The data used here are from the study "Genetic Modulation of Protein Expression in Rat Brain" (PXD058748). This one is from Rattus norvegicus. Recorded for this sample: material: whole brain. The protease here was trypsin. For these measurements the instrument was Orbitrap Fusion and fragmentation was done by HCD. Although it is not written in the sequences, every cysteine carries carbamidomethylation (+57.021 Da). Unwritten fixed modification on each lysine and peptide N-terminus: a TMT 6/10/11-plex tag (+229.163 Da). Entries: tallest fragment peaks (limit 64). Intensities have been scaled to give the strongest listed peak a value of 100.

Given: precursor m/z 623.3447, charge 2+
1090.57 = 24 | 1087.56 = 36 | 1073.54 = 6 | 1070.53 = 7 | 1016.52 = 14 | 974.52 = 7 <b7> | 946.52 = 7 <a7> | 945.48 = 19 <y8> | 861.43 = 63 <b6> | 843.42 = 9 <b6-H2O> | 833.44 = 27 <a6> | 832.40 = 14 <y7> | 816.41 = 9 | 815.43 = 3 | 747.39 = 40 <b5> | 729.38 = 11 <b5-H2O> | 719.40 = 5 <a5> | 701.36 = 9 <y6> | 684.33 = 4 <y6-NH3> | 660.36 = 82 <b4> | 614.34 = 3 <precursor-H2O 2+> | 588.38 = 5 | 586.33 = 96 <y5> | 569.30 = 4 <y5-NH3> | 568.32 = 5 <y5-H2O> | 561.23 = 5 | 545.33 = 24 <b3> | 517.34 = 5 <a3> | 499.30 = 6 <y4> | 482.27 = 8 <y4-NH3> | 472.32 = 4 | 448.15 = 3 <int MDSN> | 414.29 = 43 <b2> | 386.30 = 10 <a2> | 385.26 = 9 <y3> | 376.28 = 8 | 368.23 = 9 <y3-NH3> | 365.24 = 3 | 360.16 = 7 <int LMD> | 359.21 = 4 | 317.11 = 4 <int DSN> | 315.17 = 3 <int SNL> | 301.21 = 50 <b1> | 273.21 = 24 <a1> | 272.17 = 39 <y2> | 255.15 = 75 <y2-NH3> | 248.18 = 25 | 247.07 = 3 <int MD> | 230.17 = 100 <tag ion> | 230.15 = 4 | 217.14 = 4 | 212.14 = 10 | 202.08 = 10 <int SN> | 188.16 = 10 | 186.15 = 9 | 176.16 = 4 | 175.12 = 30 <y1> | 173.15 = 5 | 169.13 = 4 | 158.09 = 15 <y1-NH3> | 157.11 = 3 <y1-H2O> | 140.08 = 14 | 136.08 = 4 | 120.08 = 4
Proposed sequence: ALMDSNLPR
Conf.: 0.99
Mods: only the fixed ones
Molecular formula: C50[13C]4H93N14[15N]O16S
Error: -0.1 ppm
Explained intensity: 80%
Bond coverage: 8 of 8
Precursor neutral mass: 1244.675 Da
Order not fixed by the main ion series: none